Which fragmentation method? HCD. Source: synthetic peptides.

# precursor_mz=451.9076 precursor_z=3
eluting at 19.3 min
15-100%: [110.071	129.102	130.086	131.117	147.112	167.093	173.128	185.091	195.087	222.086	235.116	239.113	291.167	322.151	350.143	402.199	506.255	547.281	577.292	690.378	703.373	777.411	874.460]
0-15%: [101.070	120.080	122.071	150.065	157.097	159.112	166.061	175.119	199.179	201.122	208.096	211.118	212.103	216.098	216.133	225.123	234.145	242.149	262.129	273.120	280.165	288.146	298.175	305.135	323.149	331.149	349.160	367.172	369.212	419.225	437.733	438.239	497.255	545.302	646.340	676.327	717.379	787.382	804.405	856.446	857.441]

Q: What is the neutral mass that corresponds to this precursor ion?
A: M = (m/z − 1.00728) × 3 = 1352.701 Da.

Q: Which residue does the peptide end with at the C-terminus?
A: It is lysine (K).

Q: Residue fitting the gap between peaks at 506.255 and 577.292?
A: For a gap of 71.037, the match is alanine (A), with residue mass 71.037.

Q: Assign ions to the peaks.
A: y(1)+ +K (147.11); y(2)+ +S (234.15); y(3)+ +G (291.17); y(4)+ +Q (419.23); y(5)+ +S (506.26); y(6)+ +A (577.29); y(7)+ +L (690.38); y(9)+ +PS (874.46); y(9)++ (437.73); b(2)+ +LQ (242.15); y(1)-H2O+ (129.10); y(1)-NH3+ (130.09); y(2)-H2O+ (216.13); y(4)-NH3+ (402.20); y(9)-H2O+ (856.45); y(9)-NH3+ (857.44); y(10)-H2O++ (497.26); b(2)-NH3+ (225.12); int. PS-CO (157.10); int. SL-CO (173.13); int. PS (185.09); int. SL (201.12); int. TH-CO (211.12); int. SQ (216.10); int. TH (239.11); int. SQG (273.12); int. PSL-H2O (280.17); int. PSL (298.18); int. HPS (322.15); int. QTH-H2O (349.16); int. QTH (367.17); int. PSLA (369.21); Q immonium (101.07); H immonium (110.07)

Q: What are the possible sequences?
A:
  LQTHPSLASQGSK (very strong)

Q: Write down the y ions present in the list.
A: y1, y2, y3, y4, y5, y6, y7 and y9.

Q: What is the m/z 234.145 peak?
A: Peak m/z 234.145 -> y(2)+: the last 2 residues (SK), charge 1+.